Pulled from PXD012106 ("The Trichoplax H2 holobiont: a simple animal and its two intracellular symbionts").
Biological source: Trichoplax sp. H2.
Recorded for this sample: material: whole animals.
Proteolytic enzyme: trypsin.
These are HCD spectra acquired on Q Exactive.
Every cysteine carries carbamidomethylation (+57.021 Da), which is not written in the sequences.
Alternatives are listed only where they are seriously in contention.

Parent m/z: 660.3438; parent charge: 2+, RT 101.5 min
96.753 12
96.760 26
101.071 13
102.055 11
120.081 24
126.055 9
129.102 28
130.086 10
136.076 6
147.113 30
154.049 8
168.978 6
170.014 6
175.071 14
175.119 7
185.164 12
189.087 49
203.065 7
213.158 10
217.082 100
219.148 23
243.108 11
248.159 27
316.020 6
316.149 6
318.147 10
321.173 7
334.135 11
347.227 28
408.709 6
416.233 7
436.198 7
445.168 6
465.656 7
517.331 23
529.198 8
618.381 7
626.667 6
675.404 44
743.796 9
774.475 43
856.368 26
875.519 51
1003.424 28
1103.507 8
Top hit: DSNQTVGTGIVTK
Certainty: near certain
Chemical formula: C54H94N16O22
Precursor error: +0.1 ppm
Intensity explained: 41%
Bond coverage: 9 of 12
Protein: Elongation factor Tu (TRIADDRAFT_59049, B3S4D8)
Protein positions: 403-415
Observed mass: 1318.673 Da
Stretches of unproven order: D1-S2, N3-Q4, G9-I10
Ions assigned: 147.113 y(1), 248.159 y(2), 347.227 y(3), 517.331 y(5), 618.381 y(6), 675.404 y(7), 774.475 y(8), 875.519 y(9), 203.065 b(2), 445.168 b(4), 129.102 y(1)-H2O, 130.086 y(1)-NH3, 175.071 a(2), 101.071 imm(Q)